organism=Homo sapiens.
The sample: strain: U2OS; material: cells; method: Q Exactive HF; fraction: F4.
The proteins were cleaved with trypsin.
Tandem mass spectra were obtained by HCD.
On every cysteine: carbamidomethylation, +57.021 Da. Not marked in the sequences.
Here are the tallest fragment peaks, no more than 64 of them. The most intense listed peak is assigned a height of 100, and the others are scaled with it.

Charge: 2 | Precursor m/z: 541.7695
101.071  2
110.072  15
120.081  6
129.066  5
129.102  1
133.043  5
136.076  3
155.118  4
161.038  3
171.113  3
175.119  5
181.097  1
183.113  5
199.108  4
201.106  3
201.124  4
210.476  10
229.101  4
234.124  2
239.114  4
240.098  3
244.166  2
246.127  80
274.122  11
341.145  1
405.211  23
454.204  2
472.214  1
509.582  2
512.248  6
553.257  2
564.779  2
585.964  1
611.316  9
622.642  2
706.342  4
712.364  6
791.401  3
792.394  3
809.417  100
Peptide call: CIPTVSSYR, probability 0.99
PTMs: only the fixed ones
Formula: C46H75N13O15S
Calculated monoisotopic mass: 1081.5226 Da
Precursor error: +1.7 ppm
Bond coverage: 5 of 8
Precursor neutral mass: 1081.524 Da
Marked peaks:
133.043: a1
136.076: imm(Y)
171.113: internal PT-CO
175.119: y1
181.097: internal PT-H2O
183.113: internal TV-H2O
199.108: internal PT
201.124: internal TV
246.127: a2
274.122: b2
405.211: y7++
512.248: y4
611.316: y5
712.364: y6
791.401: y7-H2O
792.394: y7-NH3
809.417: y7